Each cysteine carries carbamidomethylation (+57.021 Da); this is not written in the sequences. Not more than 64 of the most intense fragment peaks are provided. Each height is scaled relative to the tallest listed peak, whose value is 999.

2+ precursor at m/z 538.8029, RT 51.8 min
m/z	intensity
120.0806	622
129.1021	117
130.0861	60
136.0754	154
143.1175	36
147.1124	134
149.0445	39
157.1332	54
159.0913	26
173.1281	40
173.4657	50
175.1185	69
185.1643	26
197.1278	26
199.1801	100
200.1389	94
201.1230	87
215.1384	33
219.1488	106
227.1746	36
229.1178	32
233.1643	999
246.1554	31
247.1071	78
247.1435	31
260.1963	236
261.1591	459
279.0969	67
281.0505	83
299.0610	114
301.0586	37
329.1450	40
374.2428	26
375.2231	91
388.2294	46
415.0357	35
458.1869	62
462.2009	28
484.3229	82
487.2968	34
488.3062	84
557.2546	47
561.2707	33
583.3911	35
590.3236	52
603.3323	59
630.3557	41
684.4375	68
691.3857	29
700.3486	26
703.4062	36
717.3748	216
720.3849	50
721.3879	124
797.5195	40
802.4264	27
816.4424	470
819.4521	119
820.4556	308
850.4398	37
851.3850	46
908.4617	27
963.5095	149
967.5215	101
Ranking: {"LFVNDLDLK": "near certain, 99%"}
Bond coverage: 8 of 8
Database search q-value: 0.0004
Order taken from the database: none
Ions assigned:
| m/z | ion |
|---|---|
| 233.1643 | a2 |
| 120.0806 | imm. F |
| 816.4424 | y7 |
| 261.1591 | b2 |
| 260.1963 | y2 |
| 717.3748 | y6 |
| 963.5095 | y8 |
| 147.1124 | y1 |
| 129.1021 | y1-H2O |
| 219.1488 | internal FV-CO |
| 375.2231 | y3 |
| 201.1230 | internal DL-CO |
| 488.3062 | y4 |
| 458.1869 | internal NDLD |
| 130.0861 | y1-NH3 |
| 603.3323 | y5 |
| 329.1450 | internal VND |
| 229.1178 | internal DL |
| 247.1435 | internal FV |
| 700.3486 | y6-NH3 |

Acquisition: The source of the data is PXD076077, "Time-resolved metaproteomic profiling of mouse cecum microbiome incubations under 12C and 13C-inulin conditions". The peptides result from digestion with trypsin. The measurements used Orbitrap Fusion as the mass spectrometer and HCD for fragmentation.